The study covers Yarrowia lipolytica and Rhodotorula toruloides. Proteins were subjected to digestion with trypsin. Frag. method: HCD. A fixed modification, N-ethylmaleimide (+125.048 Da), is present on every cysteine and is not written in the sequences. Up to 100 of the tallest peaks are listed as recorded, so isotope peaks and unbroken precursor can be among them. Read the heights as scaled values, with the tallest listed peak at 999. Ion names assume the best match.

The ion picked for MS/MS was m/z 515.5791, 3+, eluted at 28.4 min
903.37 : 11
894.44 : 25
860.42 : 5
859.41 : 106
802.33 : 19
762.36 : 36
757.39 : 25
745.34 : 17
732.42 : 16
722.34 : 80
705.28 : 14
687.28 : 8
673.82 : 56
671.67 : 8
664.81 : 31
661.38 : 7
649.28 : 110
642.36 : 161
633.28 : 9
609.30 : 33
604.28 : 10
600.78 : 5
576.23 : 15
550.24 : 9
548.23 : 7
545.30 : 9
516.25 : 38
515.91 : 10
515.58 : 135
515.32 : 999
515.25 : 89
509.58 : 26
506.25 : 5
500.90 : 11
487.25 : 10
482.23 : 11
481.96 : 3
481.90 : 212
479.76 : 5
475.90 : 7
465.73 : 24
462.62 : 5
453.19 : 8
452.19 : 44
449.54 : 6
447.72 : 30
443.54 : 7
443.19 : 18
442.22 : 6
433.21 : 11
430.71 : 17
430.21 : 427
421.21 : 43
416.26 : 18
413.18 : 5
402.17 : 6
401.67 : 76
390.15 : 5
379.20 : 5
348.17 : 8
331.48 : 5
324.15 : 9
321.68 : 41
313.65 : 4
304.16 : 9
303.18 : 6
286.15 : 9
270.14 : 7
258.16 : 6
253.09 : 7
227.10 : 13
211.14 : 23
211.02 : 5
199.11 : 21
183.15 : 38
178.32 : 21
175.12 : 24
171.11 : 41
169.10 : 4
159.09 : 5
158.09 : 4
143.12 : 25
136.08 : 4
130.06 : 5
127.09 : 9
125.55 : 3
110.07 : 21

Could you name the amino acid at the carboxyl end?
Arginine (R)

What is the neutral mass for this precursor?
1543.715 Da. Working: subtract the proton mass 1.00728 from the m/z, then multiply by 3.

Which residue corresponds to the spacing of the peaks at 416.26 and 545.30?
The gap is 129.04, which matches glutamate (E), residue mass 129.04.

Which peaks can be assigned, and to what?
y11³⁺ = 481.90; y5 = 642.36; parent³⁺ = 515.58; y11²⁺ = 722.34; y10²⁺ = 673.82; b7²⁺ = 452.19; a2 = 171.11; y5²⁺ = 321.68; y9²⁺ = 609.30; y10-H2O²⁺ = 664.81; y7²⁺ = 447.72; parent-H2O³⁺ = 509.58; y7 = 894.44; y6 = 757.39; y1 = 175.12; Imm-H = 110.07; b2 = 199.11; internal-PEWHHD = 802.33; b7-H2O²⁺ = 443.19; y3 = 416.26; internal-WHHD = 576.23; b7 = 903.37; y11³⁺+i = 482.23; parent³⁺+i = 515.91; y4 = 545.30; b5-H2O = 633.28; y2-NH3 = 286.15; internal-PEWH = 550.24; internal-EWH = 453.19; y2 = 303.18; y10³⁺ = 449.54; y6²⁺ = 379.20; y9-NH3²⁺ = 600.78; internal-PEW = 413.18; Imm-W = 159.09; internal-HHD = 390.15; y1-NH3 = 158.09

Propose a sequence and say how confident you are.
TPEWHHDPELQR - firm
Probably mixed in: VAPLTDEER (2+), giving y2 = 304.16; y4 = 548.23; y5 = 649.28; y6 = 762.36; y7 = 859.41